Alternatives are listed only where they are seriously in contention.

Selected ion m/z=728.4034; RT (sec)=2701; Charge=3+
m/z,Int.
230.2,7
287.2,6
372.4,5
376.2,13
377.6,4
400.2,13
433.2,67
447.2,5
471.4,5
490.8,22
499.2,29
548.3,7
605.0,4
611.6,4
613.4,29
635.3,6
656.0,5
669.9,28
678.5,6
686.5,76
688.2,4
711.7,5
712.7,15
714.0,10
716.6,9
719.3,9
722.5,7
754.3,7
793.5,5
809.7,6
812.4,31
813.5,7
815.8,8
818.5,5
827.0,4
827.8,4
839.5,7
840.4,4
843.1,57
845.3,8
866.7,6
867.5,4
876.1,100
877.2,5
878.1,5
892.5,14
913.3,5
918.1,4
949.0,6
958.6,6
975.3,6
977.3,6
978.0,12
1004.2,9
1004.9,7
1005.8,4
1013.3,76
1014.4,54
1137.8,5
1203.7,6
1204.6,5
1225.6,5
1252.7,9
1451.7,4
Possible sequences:
1. (tmt)-GLVPTDYVEILPSDGK(tmt) + a sodium ion in place of a proton (+21.982 Da) (site open) - 0.90
Taxon: Homo sapiens; Measured neutral mass: 2182.188 Da
Peak annotations: 287.2 [b1]; 376.2 [y1]; 400.2 [b2]; 433.2 [y2]; 471.4 [a3]; 499.2 [b3]; 548.3 [y3]; 613.4 [b9^2]; 635.3 [y4]; 669.9 [b10^2]; 686.5 [y10^2]; 812.4 [b6]; 813.5 [b6 isotope]; 818.5 [b13^2]; 843.1 [y13^2]; 876.1 [b14^2]; 892.5 [y14^2]; 949.0 [y15^2]; 958.6 [y7]; 1225.6 [b9]; 1451.7 [b11]

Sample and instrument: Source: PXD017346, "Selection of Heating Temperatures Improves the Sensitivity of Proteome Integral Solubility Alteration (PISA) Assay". Sample source (organism): Homo sapiens. Sample conditions: material: cell line lysate. The peptides come from proteins digested with trypsin. Peptides were fragmented with CID and the spectra were recorded on Orbitrap Fusion. Fragment masses are of low resolution, good to about 0.5 m/z.